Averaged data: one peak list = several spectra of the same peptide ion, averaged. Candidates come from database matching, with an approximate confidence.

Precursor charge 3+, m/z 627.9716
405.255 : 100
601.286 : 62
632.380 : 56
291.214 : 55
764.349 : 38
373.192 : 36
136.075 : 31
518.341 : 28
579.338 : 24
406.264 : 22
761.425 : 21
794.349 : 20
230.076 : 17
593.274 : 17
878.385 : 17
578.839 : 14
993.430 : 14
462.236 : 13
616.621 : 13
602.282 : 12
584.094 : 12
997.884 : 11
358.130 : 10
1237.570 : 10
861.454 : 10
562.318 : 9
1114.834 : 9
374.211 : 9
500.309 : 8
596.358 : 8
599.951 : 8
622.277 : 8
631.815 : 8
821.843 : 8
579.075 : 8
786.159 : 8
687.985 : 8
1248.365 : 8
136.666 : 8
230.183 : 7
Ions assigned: 136.075 (immonium Y) | 230.076 (internal ND) | 291.214 (y1) | 358.130 (internal NDQ) | 373.192 (b2) | 405.255 (y2) | 406.264 (y2 13C) | 518.341 (y3) | 601.286 (b4) | 602.282 (b4 13C) | 632.380 (y4) | 761.425 (y5) | 764.349 (b5) | 878.385 (b6) | 993.430 (b7)
Leading candidate: (itraq4)-NNPMYNDQENINK(itraq4)
Match probability: 0.99
Bonds covered: 10 of 12; Order taken from the database: N1-N2, P3-M4

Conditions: Sample source (organism): Plasmodium falciparum. Fragmentation method: HCD.